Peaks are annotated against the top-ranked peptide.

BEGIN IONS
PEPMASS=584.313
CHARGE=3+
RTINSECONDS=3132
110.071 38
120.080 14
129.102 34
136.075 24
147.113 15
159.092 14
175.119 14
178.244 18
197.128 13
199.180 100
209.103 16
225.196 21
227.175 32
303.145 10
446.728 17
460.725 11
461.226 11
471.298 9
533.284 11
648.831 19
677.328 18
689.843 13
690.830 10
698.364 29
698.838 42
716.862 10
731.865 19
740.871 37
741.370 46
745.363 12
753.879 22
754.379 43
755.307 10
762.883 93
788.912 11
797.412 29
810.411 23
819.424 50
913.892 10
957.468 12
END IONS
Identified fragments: no assignments
Rank 1: no confident match

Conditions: This one is from Prevotella intermedia ATCC 25611 = DSM 20706. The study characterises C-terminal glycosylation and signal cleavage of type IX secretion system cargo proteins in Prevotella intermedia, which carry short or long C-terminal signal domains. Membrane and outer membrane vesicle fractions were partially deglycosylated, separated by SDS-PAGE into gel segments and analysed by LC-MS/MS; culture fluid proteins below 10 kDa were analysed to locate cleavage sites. Conditions of this sample: strain: ATCC 25611; medium: brain-heart infusion and tryptic soy broth with hemin, vitamin K and cysteine; time: 24 h growth. The proteins had been digested by trypsin. The instrument used was Orbitrap Fusion Lumos.